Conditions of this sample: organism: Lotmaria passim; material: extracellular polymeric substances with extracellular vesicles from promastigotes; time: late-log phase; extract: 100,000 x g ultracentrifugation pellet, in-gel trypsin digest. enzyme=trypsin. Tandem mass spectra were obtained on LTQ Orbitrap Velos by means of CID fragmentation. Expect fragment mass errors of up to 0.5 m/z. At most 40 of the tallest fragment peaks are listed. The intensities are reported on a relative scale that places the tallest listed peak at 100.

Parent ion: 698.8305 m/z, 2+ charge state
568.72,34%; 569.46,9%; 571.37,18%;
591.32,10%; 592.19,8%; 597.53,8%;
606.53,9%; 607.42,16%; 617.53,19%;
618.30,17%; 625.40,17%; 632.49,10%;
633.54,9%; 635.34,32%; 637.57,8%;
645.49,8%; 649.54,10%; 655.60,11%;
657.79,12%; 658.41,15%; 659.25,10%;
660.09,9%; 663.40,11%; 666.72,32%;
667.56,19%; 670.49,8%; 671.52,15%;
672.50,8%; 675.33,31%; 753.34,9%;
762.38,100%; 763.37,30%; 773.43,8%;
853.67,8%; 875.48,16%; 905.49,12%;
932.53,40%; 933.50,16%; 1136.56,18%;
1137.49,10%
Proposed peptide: FLGM[Oxidation]GISGGEEGAR, 0.99
Molecular formula: C58H93N17O21S; Precursor error: +0.8 ppm; Explained intensity: 54%; Observed mass: 1395.646 Da; Order not shown by the fragments: G3-M4, G9-R14
Peak assignments:
762.38 y8
932.53 y10
568.72 y12++
635.34 b6
675.33 y7
763.37 y8 13C
1136.56 y12
618.30 y6
625.40 y13++
933.50 y10 13C
875.48 y9
607.42 a6
1137.49 y12 13C